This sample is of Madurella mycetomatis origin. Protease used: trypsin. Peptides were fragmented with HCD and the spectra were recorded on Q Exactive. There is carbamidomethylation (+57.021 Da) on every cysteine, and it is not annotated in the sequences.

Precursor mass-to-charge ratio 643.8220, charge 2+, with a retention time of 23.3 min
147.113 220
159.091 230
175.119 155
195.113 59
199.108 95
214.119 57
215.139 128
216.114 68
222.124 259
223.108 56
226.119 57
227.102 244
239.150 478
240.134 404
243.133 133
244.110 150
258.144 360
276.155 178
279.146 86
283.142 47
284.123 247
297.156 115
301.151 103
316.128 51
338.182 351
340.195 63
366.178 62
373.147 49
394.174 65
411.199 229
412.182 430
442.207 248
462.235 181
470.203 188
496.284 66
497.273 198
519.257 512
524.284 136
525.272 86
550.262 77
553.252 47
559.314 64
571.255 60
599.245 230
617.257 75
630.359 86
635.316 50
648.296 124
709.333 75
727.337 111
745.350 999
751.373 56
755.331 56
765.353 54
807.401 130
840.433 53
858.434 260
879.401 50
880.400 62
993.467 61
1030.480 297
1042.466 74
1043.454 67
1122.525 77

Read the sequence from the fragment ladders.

With a charge of 2+, the precursor at m/z 643.8220 amounts to 1285.629 Da as a neutral molecule.

The y series goes from the C-terminus, and its starting value is water plus a proton (19.018):
y1 147.113: +128.095 = K
y2 276.155: +129.042 = E
y3 462.235: +186.080 = W
y4 519.257: +57.022 = G
y5 648.296: +129.039 = E
y6 745.350: +97.054 = P
y7 858.434: +113.084 = L/I
y9 1030.480: +172.046 = perhaps D + G (order unknown)
From the last y ion to the intact peptide (MH+): 256.16 = perhaps K + Q (order unknown)

Sequence with mass gaps: {256.16}{172.046}LPEGWEK. Read L as L or I.

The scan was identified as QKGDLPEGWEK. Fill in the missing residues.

Gap 256.16 -> QK (256.154)
Gap 172.046 -> GD (172.048)
The peptide's calculated mass is 1285.630 Da.

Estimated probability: 99%
Labelled peaks: y1 (147.11), y2 (276.16), y3 (462.24), y4 (519.26), y5 (648.30), y6 (745.35), y7 (858.43), y9 (1030.48), y2-H2O (258.14), y6-H2O (727.34), y7-H2O (840.43), b2-H2O (239.15), b2-NH3 (240.13), b3-NH3 (297.16), b4-H2O (411.20), b4-NH3 (412.18), b5-H2O (524.28), b5-NH3 (525.27), b8-H2O (807.40), b9-H2O (993.47), b10-H2O (1122.53), precursor-NH3(2+) (635.32), int. PE-CO (199.11), int. GW-CO (216.11), int. PE (227.10), int. GW (244.11), int. PEG (284.12), int. KGD (301.15), int. WE (316.13), int. EGW (373.15), int. PEGW (470.20), int. PEGWE (599.25), imm. W (159.09)